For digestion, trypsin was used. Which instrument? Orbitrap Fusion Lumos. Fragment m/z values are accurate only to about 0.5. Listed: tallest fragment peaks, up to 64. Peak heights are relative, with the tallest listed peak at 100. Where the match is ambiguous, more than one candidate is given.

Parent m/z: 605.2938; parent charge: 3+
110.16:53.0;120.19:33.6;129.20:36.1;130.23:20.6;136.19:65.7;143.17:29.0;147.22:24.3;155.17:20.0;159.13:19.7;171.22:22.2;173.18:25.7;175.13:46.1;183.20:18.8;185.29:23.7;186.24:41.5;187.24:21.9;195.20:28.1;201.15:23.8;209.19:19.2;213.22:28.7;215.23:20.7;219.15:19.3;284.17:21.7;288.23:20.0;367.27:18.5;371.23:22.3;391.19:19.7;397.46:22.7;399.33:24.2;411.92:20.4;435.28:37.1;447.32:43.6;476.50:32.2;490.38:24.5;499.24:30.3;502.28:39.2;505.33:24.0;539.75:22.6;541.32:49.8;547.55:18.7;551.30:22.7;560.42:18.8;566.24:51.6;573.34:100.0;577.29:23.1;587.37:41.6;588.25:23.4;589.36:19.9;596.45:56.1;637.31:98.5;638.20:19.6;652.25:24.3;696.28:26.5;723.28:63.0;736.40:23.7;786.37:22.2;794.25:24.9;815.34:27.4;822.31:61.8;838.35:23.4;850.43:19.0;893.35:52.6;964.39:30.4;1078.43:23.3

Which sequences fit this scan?
GDAAHEAAVAANVAMLM(+15.99)R
Probability: 85%
Close rivals: GDAAHEAAVAANVAM(+15.99)LMR (10%)
The site of the modification is ambiguous.

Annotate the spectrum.
  110.16 imm(H)
  175.13 y1+
  411.92 b9++
  435.28 y3+
  447.32 b10++
  539.75 b12++
  566.24 y4+
  637.31 y5+
  638.20 y5+ iso1
  652.25 b7+
  723.28 b8+
  736.40 y6+
  786.37 y15++
  822.31 b9+
  850.43 y7+
  893.35 b10+
  964.39 b11+
  1078.43 b12+

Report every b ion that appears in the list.
b7, b8, b9, b10, b11 and b12.

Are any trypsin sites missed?
Zero.

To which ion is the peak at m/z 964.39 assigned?
The peak at m/z 964.39 belongs to b11+, i.e. the first 11 residues (GDAAHEAAVAA), charge 1+.

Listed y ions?
y1, y3, y4, y5, y6, y7 and y15.